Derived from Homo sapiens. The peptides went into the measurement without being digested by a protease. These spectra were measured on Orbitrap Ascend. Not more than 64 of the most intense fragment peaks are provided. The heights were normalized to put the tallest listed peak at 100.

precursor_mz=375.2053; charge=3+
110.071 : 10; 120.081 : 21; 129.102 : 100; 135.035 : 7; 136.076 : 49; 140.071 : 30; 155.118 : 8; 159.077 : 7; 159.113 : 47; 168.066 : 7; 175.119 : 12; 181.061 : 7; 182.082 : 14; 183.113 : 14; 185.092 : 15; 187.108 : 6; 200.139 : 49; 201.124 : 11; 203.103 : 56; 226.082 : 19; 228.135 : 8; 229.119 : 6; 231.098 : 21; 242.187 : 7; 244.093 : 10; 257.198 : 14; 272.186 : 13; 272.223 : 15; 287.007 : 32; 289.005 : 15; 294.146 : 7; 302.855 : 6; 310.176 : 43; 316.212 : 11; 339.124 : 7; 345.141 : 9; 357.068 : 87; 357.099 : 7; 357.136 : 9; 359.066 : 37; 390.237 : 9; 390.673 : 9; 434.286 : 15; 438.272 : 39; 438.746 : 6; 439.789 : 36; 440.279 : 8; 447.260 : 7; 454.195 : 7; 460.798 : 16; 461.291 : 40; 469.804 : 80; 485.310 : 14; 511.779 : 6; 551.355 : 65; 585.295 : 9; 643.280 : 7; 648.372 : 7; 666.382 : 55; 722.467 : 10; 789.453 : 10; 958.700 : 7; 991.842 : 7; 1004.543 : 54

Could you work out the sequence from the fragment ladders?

Precursor m/z = 375.2053, charge = 3+, neutral mass = 1122.594 Da.

The y series goes from the C-terminus, and its starting value is water plus a proton (19.018):
y1 182.082: +163.064 = Y
y2 310.176: +128.094 = K
y3 438.272: +128.096 = K
y4 551.355: +113.083 = L/I
y5 666.382: +115.027 = D
From the final y ion to the full peptide (MH+): 457.22 = a gap, not read here

Stepping through the b ions from the N-terminus, beginning from a proton (1.007):
b2 231.098: +230.091 = a gap that may be E + T, or M + V (this step gives no order)
b3 345.141: +114.043 = N

b 345.141 plus y 666.382 differs from the neutral mass plus two protons by 113.09 = L/I

That gives [230.091 Da]NLDLKKY; these steps do not settle the rest. L stands for leucine or isoleucine, which have the same mass.

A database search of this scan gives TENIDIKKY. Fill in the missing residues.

230.091 = TE (calculated 230.090)
Its calculated mass is 1122.592 Da, and the precursor gives 1122.594.

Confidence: 99%
Annotated peaks:
imm Y 136.08
y1 182.08
a2 203.10
b2 231.10
y2 310.18
b3 345.14
y6(2+) 390.24
y3 438.27
y7-NH3(2+) 438.75
y7(2+) 447.26
int. DIKK 485.31
y8(2+) 511.78
y4 551.36
y5-H2O 648.37
y5 666.38
y8-H2O 1004.54